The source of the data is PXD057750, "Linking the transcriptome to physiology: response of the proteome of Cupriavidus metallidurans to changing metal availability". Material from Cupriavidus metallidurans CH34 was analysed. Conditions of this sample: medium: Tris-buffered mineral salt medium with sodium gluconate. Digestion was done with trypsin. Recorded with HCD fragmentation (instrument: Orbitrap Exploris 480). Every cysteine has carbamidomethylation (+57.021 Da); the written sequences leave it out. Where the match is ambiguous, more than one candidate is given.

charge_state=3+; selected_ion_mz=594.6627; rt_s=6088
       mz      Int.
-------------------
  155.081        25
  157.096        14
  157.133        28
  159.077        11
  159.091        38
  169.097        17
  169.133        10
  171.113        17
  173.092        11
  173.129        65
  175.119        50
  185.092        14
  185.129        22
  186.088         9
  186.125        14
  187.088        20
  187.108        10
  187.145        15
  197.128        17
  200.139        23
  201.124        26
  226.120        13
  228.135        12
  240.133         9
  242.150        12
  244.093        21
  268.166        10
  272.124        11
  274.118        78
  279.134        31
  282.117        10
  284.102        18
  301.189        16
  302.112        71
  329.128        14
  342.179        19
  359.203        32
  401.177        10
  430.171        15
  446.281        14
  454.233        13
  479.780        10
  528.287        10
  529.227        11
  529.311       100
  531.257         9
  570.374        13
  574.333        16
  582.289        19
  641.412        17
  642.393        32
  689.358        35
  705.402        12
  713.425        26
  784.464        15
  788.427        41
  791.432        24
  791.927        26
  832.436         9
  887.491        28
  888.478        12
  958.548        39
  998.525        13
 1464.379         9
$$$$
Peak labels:
* 175.119 = y1
* 359.203 = y3
* 529.311 = y5
* 642.393 = y6
* 713.425 = y7
* 784.464 = y8
* 157.096 = b2
* 998.525 = b11
* 342.179 = y3-17
* 228.135 = y4-17^2
* 226.120 = GPA internal
* 240.133 = PAA internal
* 242.150 = AIG internal
* 268.166 = GIP internal
* 272.124 = GVD internal
Proposed peptide: VGVDLSTTGPAAAIGIPSR [probable, 90%]
PTMs: none | Formula: C77H132N22O26 | Matched intensity: 26% | Bond coverage: 7 of 18 | Protein match: ABC-type transporter, periplasmic component: HAAT family (Rmet_2820, Q1LJI3) | Taxon: Cupriavidus metallidurans | Measured neutral mass: 1780.966 Da